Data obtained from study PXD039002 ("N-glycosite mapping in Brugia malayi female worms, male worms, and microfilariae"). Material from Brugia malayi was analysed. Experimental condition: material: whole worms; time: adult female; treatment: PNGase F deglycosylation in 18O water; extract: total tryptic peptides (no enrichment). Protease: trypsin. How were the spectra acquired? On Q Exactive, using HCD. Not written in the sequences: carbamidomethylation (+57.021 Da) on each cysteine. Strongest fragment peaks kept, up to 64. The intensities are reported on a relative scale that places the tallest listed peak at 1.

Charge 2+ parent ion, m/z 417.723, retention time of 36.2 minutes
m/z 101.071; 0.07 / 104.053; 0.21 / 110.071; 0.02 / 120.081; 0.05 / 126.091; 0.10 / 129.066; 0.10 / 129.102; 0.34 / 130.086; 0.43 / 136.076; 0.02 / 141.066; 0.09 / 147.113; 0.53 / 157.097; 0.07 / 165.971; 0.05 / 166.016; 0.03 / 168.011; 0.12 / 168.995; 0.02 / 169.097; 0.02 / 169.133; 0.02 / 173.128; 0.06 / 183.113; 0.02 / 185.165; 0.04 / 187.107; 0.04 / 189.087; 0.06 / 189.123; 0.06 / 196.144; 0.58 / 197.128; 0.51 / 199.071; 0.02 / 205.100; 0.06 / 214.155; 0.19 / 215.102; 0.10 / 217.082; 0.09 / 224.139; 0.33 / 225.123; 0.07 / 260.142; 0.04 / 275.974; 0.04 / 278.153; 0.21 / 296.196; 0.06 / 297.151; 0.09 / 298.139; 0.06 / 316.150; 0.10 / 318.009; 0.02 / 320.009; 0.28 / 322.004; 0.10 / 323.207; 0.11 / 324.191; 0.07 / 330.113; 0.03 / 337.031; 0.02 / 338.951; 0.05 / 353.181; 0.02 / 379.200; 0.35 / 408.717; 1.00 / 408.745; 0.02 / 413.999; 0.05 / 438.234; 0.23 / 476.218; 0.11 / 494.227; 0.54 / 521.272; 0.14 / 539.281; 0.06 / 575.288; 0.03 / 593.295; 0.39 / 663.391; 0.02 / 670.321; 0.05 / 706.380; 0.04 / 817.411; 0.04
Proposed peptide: QLVDTMK (confidence 99%)
Modified residues: none
Monoisotopic mass: 833.4317 Da
Explained intensity: 67%
Bond coverage: 6 of 6
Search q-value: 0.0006
Protein: phosphoglucomutase (alpha-D-glucose-1,6-bisphosphate-dependent) (Bm13746, A0A1I9G399)
Protein positions: 280-286
Organism: Brugia malayi
Precursor neutral mass: 833.431 Da
Order taken from the database: none
Annotation:
m/z 147.113: y1
m/z 278.153: y2
m/z 379.200: y3
m/z 494.227: y4
m/z 593.295: y5
m/z 297.151: y5++
m/z 706.380: y6
m/z 129.102: y1-H2O
m/z 130.086: y1-NH3
m/z 260.142: y2-H2O
m/z 476.218: y4-H2O
m/z 575.288: y5-H2O
m/z 224.139: b2-H2O
m/z 225.123: b2-NH3
m/z 323.207: b3-H2O
m/z 324.191: b3-NH3
m/z 438.234: b4-H2O
m/z 539.281: b5-H2O
m/z 670.321: b6-H2O
m/z 101.071: a1
m/z 214.155: a2
m/z 408.717: p-H2O++
m/z 187.107: int(VD-CO)
m/z 189.087: int(DT-CO)
m/z 199.071: int(DT-H2O)
m/z 215.102: int(VD)
m/z 217.082: int(DT)
m/z 298.139: int(VDT-H2O)
m/z 316.150: int(VDT)
m/z 104.053: M immonium